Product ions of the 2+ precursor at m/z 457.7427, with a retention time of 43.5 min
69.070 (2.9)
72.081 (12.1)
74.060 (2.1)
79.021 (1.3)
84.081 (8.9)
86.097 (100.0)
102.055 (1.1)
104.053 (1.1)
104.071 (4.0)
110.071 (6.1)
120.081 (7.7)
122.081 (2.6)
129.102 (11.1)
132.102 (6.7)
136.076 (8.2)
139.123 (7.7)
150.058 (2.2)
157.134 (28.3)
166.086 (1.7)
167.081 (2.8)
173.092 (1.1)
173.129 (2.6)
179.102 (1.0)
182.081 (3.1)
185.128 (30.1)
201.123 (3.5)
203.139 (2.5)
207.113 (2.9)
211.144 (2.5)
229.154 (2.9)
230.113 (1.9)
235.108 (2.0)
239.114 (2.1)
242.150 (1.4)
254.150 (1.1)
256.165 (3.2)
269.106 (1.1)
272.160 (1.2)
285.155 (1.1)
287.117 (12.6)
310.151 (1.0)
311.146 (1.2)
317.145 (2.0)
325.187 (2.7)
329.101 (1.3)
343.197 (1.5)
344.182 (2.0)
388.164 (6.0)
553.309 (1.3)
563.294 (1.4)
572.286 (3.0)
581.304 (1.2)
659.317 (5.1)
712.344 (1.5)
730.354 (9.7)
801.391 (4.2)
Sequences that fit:
- IAASIATHM: almost certain, 99%
Modifications: none | Molecular formula: C39H67N11O12S | Error: +1.9 ppm | Share of listed intensity explained: 68% | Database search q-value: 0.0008 | Taxon: Homo sapiens | Observed mass: 913.471 Da | Order taken from the database: I5-A6
Peak identities:
imm. L/I 86.097
b2 185.128
a2 157.134
y2 287.117
y7 730.354
imm. H 110.071
y3 388.164
y6 659.317
y8 801.391
int SI 201.123
b3 256.165
y5 572.286
b4-H2O 325.187
int SI-CO 173.129
y1 150.058
int TH 239.114
imm. T 74.060
int AAS 230.113
b4 343.197
y7-H2O 712.344
int ASI 272.160
y2-H2O 269.106
int AT 173.092
int ASI-H2O 254.150
imm. M 104.053
int ATH 310.151

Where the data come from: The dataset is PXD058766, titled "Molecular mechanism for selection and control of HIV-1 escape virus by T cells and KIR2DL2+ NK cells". Species listed for the study: Homo sapiens and Human immunodeficiency virus 1. Recorded for this sample: strain: CD4.221-C*12:02; material: B lymphoblastoid cells; treatment: HIV-1 NL4-3 PolV472A infection; genotype: virus Pol V472A mutant; time: 3 days post infection; extract: HLA class I peptides (W6/32 immunoprecipitation); fraction: odd fraction pool. These peptides were analyzed without prior protease digestion. MS/MS acquired on Q Exactive HF.